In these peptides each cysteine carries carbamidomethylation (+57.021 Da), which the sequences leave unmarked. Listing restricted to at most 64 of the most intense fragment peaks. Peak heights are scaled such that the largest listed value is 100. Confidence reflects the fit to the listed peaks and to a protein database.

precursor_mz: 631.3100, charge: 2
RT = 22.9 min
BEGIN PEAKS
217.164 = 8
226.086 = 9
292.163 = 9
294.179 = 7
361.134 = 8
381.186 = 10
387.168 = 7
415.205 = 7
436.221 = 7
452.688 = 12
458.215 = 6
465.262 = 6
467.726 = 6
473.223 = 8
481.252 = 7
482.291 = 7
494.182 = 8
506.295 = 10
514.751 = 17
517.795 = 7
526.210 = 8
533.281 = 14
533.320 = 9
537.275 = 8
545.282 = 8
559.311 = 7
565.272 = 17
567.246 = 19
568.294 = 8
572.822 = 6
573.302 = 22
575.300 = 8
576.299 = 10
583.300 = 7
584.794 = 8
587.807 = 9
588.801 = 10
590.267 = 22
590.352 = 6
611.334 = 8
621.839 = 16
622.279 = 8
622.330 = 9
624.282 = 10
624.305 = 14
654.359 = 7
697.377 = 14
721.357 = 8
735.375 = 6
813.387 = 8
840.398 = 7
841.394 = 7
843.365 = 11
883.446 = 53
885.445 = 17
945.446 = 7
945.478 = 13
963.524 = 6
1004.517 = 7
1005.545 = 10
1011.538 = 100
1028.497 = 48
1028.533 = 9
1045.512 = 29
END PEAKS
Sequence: SYKGEFQQFK
Reliability: near certain
Formula: C59H84N14O17 | Calculated mass: 1260.6139 Da | Matched intensity: 29% | Bonds covered: 7 of 9 | Neutral mass: 1260.605 Da | Stretches of unproven order: F6-Q7, F9-K10
Peak identities: 294.179 y(2) | 436.221 b(4) | 533.281 y(4)-NH3 | 537.275 a(5) | 565.272 b(5) | 587.807 y(9)++ | 697.377 y(5) | 840.398 b(7) | 883.446 y(7) | 1011.538 y(8)

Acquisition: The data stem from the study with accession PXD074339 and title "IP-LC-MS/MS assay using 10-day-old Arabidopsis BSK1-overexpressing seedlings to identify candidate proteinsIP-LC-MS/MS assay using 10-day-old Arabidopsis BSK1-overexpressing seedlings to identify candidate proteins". Source species: Arabidopsis thaliana. Recorded for this sample: material: seedlings; time: 10 days; extract: anti-GFP immunoprecipitation. The peptides result from digestion with trypsin. Mass spectrometer: timsTOF Pro. Fragmentation method: CID.